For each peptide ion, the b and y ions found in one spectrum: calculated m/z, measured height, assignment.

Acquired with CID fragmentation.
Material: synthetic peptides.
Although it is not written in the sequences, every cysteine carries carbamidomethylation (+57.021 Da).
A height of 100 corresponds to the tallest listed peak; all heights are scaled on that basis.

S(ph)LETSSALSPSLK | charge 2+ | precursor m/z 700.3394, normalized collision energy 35
1253.57   4.00 <b12>; 1140.48   3.00 <b11>; 1119.59   9.00 <y11>; 1053.45   1.00 <b10>; 990.55   37.01 <y10>;
956.40   17.00 <b9>; 889.50   23.00 <y9>; 869.37   15.00 <b8>; 802.47   27.00 <y8>; 756.28   5.00 <b7>;
715.43   20.00 <y7>; 685.24   9.00 <b6>; 644.40   52.00 <y6>; 616.84   4.00 <y12++>; 598.21   7.00 <b5>;
560.30   9.00 <y11++>; 531.31   100.00 <y5>; 511.18   13.00 <b4>; 445.25   15.00 <y9++>; 444.28   81.98 <y4>;
410.13   16.00 <b3>; 401.74   4.00 <y8++>; 358.22   1.00 <y7++>; 347.23   3.00 <y3>; 281.09   9.00 <b2>;
260.20   3.00 <y2>

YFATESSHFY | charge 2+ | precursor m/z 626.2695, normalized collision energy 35
1088.47   5.00 <y9>; 1070.46   12.00 <b9>; 941.40   100.00 <y8>; 923.39   17.00 <b8>; 870.36   38.99 <y7>;
769.32   22.00 <y6>; 699.30   2.00 <b6>; 640.27   24.00 <y5>; 612.27   10.00 <b5>; 553.24   10.00 <y4>;
544.74   4.00 <y9++>; 535.73   30.00 <b9++>; 483.22   8.00 <b4>; 471.20   4.00 <y8++>; 466.21   8.00 <y3>;
462.20   6.00 <b8++>; 382.18   16.00 <b3>; 329.15   7.00 <y2>; 311.14   45.00 <b2>; 182.08   4.00 <y1>

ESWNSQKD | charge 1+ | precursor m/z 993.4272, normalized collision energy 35
864.38   100.00 <y7>; 860.39   53.22 <b7>; 777.35   79.20 <y6>; 732.29   68.85 <b6>; 604.24   22.08 <b5>;
591.27   44.17 <y5>; 517.20   7.79 <b4>; 477.23   49.34 <y4>; 390.20   14.28 <y3>